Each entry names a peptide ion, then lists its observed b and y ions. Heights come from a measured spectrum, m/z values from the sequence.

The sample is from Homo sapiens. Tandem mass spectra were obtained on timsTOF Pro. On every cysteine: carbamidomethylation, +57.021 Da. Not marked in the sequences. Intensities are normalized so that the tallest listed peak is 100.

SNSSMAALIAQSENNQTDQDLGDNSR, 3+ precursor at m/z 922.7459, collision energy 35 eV
289.1143; 63% <b3>
376.1463; 27% <b4>
376.1939; 47% <y3>
452.7096; 45% <y8++>
491.2209; 40% <y4>
507.1868; 39% <b5>
510.2231; 51% <y9++>
548.2423; 81% <y5>
578.2239; 67% <b6>
624.7762; 19% <y11++>
649.2610; 53% <b7>
661.3264; 44% <y6>
681.7977; 39% <y12++>
762.3451; 44% <b8>
776.3533; 49% <y7>
846.8564; 59% <y15++>
875.4291; 35% <b9>
904.4119; 40% <y8>
910.8857; 53% <y16++>
946.4043; 100% <y17++>
946.4662; 11% <b10>
1002.9463; 55% <y18++>
1019.4388; 29% <y9>
1059.4883; 52% <y19++>
1074.5248; 22% <b11>
1095.0068; 32% <y20++>
1120.4866; 6% <y10>
1130.5254; 23% <y21++>
1161.5569; 28% <b12>
1248.5450; 23% <y11>
1362.5880; 11% <y12>
1404.6423; 13% <b14>

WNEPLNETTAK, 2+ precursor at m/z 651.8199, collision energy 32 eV
301.1295; 67% <b2>
319.1976; 100% <y3>
420.2453; 61% <y4>
430.1721; 85% <b3>
549.2878; 64% <y5>
663.3308; 91% <y6>
776.4149; 24% <y7>
873.4677; 61% <y8>
1002.5102; 42% <y9>

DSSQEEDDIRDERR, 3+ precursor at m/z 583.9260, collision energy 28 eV
331.2201; 14% <y2>
418.1569; 26% <b4>
422.7410; 24% <y6++>
460.2627; 17% <y3>
480.2545; 100% <y7++>
537.7679; 24% <y8++>
575.2896; 28% <y4>
602.2892; 29% <y9++>
666.8105; 40% <y10++>
730.8398; 17% <y11++>
774.3558; 15% <y12++>
791.2690; 32% <b7>
1290.5081; 15% <b11>
1419.5507; 7% <b12>

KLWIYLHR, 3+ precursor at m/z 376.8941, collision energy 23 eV
312.1779; 81% <y2>
425.2619; 10% <y3>
428.2656; 76% <b3>
444.2480; 78% <y6++>
541.3497; 39% <b4>
588.3253; 100% <y4>
701.4093; 47% <y5>

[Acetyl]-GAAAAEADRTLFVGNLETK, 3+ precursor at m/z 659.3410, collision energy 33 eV
242.1135; 45% <b3>
248.1605; 54% <y2>
313.1506; 100% <b4>
377.2031; 44% <y3>
490.2871; 44% <y4>
658.3357; 12% <b13++>
661.3515; 45% <y6>
732.3963; 55% <y13++>
760.4199; 29% <y7>
796.9175; 36% <y14++>
832.4362; 48% <y15++>
867.9547; 50% <y16++>
903.4733; 44% <y17++>
907.4883; 26% <y8>
915.4551; 5% <b18++>
956.4432; 19% <b10>

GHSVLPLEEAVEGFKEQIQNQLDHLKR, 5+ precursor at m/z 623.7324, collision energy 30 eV
282.1197; 95% <b3>
481.7507; 96% <b9++>
553.3569; 99% <y4>
704.4090; 15% <b7>
962.4942; 100% <b9>
992.0240; 92% <y16++>
1023.5694; 83% <y8>
1033.5312; 88% <b10>

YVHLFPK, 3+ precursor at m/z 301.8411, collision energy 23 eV
244.1656; 83% <y2>
321.1921; 100% <y5++>
391.2340; 59% <y3>
400.1979; 77% <b3>
504.3181; 78% <y4>
641.3770; 43% <y5>